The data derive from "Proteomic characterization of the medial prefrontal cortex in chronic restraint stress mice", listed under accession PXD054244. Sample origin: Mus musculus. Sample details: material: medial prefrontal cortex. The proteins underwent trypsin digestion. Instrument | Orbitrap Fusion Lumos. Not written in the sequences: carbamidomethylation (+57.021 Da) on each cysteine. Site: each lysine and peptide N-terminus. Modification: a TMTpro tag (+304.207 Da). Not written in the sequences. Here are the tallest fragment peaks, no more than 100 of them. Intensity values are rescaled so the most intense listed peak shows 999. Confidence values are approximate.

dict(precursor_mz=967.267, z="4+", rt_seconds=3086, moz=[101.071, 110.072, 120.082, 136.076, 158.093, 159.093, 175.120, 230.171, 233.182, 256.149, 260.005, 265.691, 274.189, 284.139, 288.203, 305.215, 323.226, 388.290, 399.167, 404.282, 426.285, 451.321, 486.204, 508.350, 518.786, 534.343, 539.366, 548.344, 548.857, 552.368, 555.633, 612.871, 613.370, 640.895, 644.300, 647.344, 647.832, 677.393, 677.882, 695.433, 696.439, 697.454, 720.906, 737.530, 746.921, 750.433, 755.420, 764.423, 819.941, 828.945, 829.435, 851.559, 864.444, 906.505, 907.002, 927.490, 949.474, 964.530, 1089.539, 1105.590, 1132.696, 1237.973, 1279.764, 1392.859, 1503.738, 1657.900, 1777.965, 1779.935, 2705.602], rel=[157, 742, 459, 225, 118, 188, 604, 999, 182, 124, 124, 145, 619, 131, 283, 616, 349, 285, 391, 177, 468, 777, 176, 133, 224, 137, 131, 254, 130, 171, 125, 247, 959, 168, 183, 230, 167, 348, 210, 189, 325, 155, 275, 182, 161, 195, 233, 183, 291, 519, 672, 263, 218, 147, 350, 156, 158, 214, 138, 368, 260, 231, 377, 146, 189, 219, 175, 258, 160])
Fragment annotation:
* 175.120 = y1
* 274.189 = y2
* 613.370 = y5
* 1132.696 = y7
* 1279.764 = y8
* 1392.859 = y9
* 906.505 = y13^2
* 1105.590 = y16^2
* 737.530 = b1
* 851.559 = b2
* 426.285 = b2^2
* 548.344 = b4^2
* 612.871 = b5^2
* 677.393 = b6^2
* 720.906 = b7^2
* 764.423 = b8^2
* 828.945 = b9^2
* 158.093 = y1-NH3
* 755.420 = b8-H2O^2
* 819.941 = b9-H2O^2
* 399.167 = int(PWD)
* 486.204 = int(PWDS)
* 120.082 = imm F
* 159.093 = imm W
* 305.215 = tag ion
Suggested sequence: KNPFEESSEPWDSSMNLFSKPIEVR (very high)
Modifications: only the fixed ones | Elemental formula: C155[13C]21H272N36[15N]6O52S | Calculated mass: 3865.0178 Da | Intensity explained: 44% | Bond coverage: 15 of 24 | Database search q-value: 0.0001 | Protein match: Rab11 family-interacting protein 2 (Rab11fip2, G3XA57) | Position in protein: 322-346